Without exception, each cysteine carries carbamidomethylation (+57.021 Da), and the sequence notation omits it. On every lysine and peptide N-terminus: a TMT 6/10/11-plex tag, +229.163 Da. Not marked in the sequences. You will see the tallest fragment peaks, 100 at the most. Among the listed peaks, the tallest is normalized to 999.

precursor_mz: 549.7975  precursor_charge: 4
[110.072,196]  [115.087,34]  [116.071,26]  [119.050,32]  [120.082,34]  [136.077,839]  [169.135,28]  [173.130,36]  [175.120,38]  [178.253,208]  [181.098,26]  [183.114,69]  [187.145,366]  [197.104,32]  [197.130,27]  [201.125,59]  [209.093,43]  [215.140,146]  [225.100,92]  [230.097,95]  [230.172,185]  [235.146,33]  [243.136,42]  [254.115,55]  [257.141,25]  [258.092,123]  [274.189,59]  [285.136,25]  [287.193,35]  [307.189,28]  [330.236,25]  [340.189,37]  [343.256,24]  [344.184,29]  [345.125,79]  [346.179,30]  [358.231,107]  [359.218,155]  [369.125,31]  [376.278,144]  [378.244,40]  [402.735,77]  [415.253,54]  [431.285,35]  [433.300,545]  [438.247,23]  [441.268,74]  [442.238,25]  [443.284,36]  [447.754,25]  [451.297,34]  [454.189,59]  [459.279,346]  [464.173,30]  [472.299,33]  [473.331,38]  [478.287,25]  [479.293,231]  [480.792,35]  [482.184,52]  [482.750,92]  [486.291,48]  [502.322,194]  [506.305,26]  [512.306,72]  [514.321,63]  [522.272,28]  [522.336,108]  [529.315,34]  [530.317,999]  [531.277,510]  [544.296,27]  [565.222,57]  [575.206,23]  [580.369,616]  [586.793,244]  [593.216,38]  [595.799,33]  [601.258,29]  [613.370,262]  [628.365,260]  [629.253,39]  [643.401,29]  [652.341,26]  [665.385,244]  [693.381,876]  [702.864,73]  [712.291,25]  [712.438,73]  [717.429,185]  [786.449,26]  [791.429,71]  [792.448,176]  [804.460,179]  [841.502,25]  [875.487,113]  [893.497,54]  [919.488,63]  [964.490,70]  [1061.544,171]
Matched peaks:
| m/z | ion |
|---|---|
| 376.278 | y1 +K |
| 433.300 | y2 +G |
| 580.369 | y3 +F |
| 717.429 | y4 +H |
| 359.218 | y4(2+) |
| 804.460 | y5 +S |
| 402.735 | y5(2+) |
| 964.490 | y6 +C |
| 482.750 | y6(2+) |
| 1061.544 | y7 +P |
| 531.277 | y7(2+) |
| 595.799 | y8(2+) +E |
| 652.341 | y9(2+) +L |
| 702.864 | y10(2+) +T |
| 287.193 | b1 +G |
| 358.231 | b2 +A |
| 459.279 | b3 +T |
| 530.317 | b4 +A |
| 693.381 | b5 +Y |
| 792.448 | b6 +V |
| 893.497 | b7 +T |
| 786.449 | y5-18 |
| 522.272 | y7-18(2+) |
| 586.793 | y8-18(2+) |
| 441.268 | b3-18 |
| 512.306 | b4-18 |
| 875.487 | b7-18 |
| 330.236 | a2 |
| 431.285 | a3 |
| 502.322 | a4 |
| 665.385 | a5 |
| 173.130 | internal VT-28 |
| 183.114 | internal VT-18 |
| 187.145 | internal TL-28 |
| 197.104 | internal SH-28 |
| 197.130 | internal TL-18 |
| 201.125 | internal VT |
| 215.140 | internal TL |
| 225.100 | internal SH |
| 230.097 | internal PC-28 |
| 243.136 | internal LE |
| 257.141 | internal HF-28 |
| 258.092 | internal PC |
| 285.136 | internal HF |
| 340.189 | internal LEP |
| 344.184 | internal TLE |
| 345.125 | internal PCS |
| 482.184 | internal PCSH |
| 629.253 | internal PCSHF |
| 110.072 | imm. H |
| 120.082 | imm. F |
| 136.077 | imm. Y |
| 230.172 | intact tag |
Rank 1: GATAYVTLEPCSHFGK
Probability correct: 99%
Modified residues: only the fixed ones; Monoisotopic mass: 2195.1451 Da; Precursor error: +7.2 ppm; Explained intensity: 78%; Bond coverage: 15 of 15; Protein match: Riboflavin biosynthesis protein RibD (Dhaf_2808, B8FXB3); Species: Desulfitobacterium hafniense; Order not shown by the fragments: none

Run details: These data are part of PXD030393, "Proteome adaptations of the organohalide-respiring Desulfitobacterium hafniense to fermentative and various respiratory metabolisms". The sample was obtained from Desulfitobacterium hafniense DCB-2. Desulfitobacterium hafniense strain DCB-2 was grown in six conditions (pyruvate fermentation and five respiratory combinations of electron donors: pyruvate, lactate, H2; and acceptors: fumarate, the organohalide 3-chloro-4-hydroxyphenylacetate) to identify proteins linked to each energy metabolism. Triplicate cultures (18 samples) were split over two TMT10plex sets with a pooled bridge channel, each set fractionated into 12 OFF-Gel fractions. Experimental condition: strain: DCB-2; material: cells; extract: OFF-Gel peptide fraction; fraction: 09. Digestion protease: trypsin. The spectra come from Orbitrap Fusion Lumos, and fragmentation was by HCD.